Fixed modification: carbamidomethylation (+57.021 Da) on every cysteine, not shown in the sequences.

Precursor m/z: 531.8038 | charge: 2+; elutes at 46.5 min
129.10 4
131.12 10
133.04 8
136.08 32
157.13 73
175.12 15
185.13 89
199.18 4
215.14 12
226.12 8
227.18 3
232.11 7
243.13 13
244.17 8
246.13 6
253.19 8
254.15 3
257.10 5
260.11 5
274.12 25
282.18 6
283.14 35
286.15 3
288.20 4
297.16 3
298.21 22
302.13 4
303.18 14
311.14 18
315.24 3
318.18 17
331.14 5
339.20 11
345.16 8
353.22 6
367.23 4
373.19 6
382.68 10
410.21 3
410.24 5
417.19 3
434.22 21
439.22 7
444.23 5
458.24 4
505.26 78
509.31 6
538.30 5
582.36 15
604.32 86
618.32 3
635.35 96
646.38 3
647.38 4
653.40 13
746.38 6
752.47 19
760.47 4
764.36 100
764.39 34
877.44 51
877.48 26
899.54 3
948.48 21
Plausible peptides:
#1 YFVAPQIPK	0.90
#2 ALIEPSYLR with an M+1 precursor	0.05
Mods: none | Calculated monoisotopic mass: 1061.5910 Da | Mass error: +2.0 ppm | Source protein: NADH-quinone oxidoreductase subunit C (nuoC, A0AA86AJM8) | Residues: 20-28 | Observed mass: 1061.593 Da | Stretches of unproven order: P5-I7, P8-K9
Fragment ions under the best match:
283.14,a(2)
136.08,imm Y
752.47,y(7)
311.14,b(2)
582.36,y(5)
653.40,y(6)
244.17,y(2)
129.10,y(1)-H2O
899.54,y(8)
410.21,b(3)
Looks chimeric with: LALCVAMGAR, 2+, precursor 531.28. Ions: y(1) 175.12, b(2) 185.13, b(3) 298.21, y(3) 303.18, y(4) 434.22, b(4) 458.24, y(5) 505.26, y(6) 604.32, y(7) 764.36, y(8) 877.44, y(9) 948.48

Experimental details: Species listed for the study: Sulfurospirillum multivorans and Sulfurospirillum cavolei NBRC 109482. Proteomics of Sulfurospirillum multivorans and Sulfurospirillum cavolei to study fermentative hydrogen production. Cells were grown on pyruvate alone (fermentation) or pyruvate with fumarate as electron acceptor (respiration), and their proteomes were compared to identify the hydrogenase and enzymes involved in fermentation. Cells lysed by bead mill; crude extract run briefly into SDS gel, band excised, reduced, alkylated, trypsin digested, ZipTip desalted; nano-LC C18 90 min gradient, Orbitrap Fusion DDA with HCD. Sample details: material: cells; extract: crude extract, short SDS gel cleanup. Enzymatic digestion was performed using trypsin. Data were collected with HCD fragmentation on Orbitrap Fusion.